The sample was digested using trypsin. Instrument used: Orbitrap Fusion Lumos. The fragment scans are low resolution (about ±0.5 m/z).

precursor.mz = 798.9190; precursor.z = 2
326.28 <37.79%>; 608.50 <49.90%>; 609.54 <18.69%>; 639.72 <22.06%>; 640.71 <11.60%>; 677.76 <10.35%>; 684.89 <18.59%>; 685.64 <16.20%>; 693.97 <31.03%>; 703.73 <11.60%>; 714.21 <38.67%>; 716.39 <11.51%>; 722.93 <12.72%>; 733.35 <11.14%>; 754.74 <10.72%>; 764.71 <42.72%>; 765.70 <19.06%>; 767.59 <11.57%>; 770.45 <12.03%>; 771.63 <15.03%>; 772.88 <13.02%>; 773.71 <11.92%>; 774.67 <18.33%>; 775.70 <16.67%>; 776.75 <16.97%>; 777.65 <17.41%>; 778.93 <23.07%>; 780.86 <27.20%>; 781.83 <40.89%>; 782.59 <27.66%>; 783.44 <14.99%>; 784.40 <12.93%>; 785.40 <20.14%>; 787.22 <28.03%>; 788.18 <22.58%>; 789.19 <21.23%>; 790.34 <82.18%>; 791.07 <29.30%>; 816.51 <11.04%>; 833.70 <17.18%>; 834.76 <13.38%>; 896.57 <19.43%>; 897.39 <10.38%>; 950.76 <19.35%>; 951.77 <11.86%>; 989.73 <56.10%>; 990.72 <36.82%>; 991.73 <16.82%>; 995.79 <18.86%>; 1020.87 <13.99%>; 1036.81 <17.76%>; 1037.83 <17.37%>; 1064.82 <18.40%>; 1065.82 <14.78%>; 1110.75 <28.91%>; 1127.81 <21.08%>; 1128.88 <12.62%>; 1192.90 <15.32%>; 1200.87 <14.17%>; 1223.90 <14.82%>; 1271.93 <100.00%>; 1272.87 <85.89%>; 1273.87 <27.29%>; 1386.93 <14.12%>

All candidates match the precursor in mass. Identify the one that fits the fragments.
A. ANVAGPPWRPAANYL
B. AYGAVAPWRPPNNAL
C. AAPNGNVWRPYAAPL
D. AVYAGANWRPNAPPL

D, peptide AVYAGANWRPNAPPL. Counting the matched b and y ions gives 2 for A, 5 for B, 3 for C and 13 for D.

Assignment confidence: firm, 99%
What each peak is: 326.28 (y3+), 608.50 (y6+), 609.54 (y6+ 13C), 714.21 (y13++), 764.71 (y7+), 765.70 (y7+ 13C), 790.34 (parent-H2O++), 816.51 (b8-NH3+), 833.70 (b8+), 950.76 (y8+), 951.77 (y8+ 13C), 989.73 (b9+), 990.72 (b9+ 13C), 1064.82 (y9+), 1065.82 (y9+ 13C), 1192.90 (y11+), 1200.87 (b11+), 1271.93 (b12+), 1272.87 (b12+ 13C)